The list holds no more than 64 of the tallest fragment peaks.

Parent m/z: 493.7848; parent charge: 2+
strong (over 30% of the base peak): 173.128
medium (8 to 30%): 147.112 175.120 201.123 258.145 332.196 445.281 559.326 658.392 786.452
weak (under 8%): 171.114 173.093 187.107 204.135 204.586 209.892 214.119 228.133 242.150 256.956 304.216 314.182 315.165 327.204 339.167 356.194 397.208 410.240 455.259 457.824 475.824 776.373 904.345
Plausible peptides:
- SLGAVNLQGK, probability 99%
Molecular formula: C42H75N13O14
Calculated mass: 985.5556 Da
Share of listed intensity explained: 78%
Backbone bonds with an ion: 8 of 9
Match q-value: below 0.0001
Protein match: Golgi-associated RAB2 interactor protein 4 (GARIN4, Q8IYT1)
Order taken from the database: S1-L2
Identified fragments: y1 (147.112); y2 (204.135); y3 (332.196); y4 (445.281); y5 (559.326); y6 (658.392); y8 (786.452); b2 (201.123); b3 (258.145); y2-17 (187.107); y3-18 (314.182); y3-17 (315.165); b5-18 (410.240); a2 (173.128); int. LG (171.114); int. VN (214.119); int. LQ (242.150); int. VNL (327.204); int. NLQ (356.194)

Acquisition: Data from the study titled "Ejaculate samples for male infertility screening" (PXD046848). Sample: Homo sapiens. The sample: material: spermatozoa; clinical group: healthy normozoospermic fertile. Digestion of the proteins employed trypsin. What were the spectra measured on? Q Exactive HF.